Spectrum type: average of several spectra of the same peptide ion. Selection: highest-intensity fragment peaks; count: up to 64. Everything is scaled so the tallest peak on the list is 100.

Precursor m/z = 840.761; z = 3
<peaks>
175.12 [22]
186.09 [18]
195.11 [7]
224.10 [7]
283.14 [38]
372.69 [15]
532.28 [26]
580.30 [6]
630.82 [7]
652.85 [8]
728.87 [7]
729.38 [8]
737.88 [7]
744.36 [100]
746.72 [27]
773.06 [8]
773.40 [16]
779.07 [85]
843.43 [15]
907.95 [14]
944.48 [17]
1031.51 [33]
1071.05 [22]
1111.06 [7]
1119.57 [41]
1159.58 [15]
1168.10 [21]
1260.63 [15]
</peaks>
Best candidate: NAPPPTKPVETQTQSTVPDKNDR
Confidence: leaning, 75%
Alternative assignments: NAPPPTKPVETQTQSTVPN[Deamidated]KNDR (doubtful, 15%)
Ion assignments (best match): y1 = 175.12; b2 = 186.09; internal PP = 195.11; b3 = 283.14; y6++ = 372.69; y4 = 532.28; y6 = 744.36; y20+++ = 746.72; y21+++ = 779.07; y7 = 843.43; y16++ = 907.95; y8 = 944.48; y19++ = 1071.05; y20-NH3++ = 1111.06; y20++ = 1119.57; y10 = 1159.58; y21++ = 1168.10; parent++ = 1260.63

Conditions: The sample analysed here came from Escherichia coli. Ions fragmented via HCD.